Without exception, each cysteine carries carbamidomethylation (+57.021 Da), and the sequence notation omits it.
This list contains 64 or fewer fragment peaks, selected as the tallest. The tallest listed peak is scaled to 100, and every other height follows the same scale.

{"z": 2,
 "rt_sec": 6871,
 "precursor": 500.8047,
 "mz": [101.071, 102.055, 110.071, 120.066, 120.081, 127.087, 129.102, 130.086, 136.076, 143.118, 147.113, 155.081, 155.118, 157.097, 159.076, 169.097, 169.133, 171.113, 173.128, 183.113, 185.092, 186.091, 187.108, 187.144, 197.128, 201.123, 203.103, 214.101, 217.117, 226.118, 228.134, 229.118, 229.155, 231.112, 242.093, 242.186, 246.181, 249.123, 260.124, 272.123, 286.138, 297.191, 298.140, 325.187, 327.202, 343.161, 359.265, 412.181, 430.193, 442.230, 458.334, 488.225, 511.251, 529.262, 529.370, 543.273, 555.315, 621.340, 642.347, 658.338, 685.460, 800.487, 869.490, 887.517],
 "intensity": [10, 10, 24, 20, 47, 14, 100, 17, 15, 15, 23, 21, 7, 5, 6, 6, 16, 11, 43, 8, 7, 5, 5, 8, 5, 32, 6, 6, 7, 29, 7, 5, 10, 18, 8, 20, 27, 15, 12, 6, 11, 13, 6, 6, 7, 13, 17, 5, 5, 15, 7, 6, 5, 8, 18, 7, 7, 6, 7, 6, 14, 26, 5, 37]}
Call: LSDGVAVLKV - confident, 99%
Formula: C45H81N11O14; Theoretical neutral mass: 999.5964 Da; Backbone bonds with an ion: 7 of 9; From protein: 60 kDa heat shock protein, mitochondrial (HSPD1, P10809); Protein positions: 397-406; Organism: Homo sapiens; Peptide ends: one end was not made by the enzyme; Order not shown by the fragments: G4-V5, K9-V10
Labelled peaks: {"246.181": "y2", "359.265": "y3", "458.334": "y4", "529.370": "y5", "685.460": "y7", "800.487": "y8", "887.517": "y9", "201.123": "b2", "543.273": "b6", "642.347": "b7", "229.155": "y2-NH3", "183.113": "b2-H2O", "298.140": "b3-H2O", "173.128": "a2", "228.134": "int(GVA)", "272.123": "int(DGV)", "327.202": "int(GVAV)", "343.161": "int(DGVA)"}

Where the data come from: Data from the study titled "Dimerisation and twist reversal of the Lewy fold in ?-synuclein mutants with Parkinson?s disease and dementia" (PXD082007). Sample source (organism): Homo sapiens. For digestion, trypsin was used. For these spectra the fragmentation method was HCD.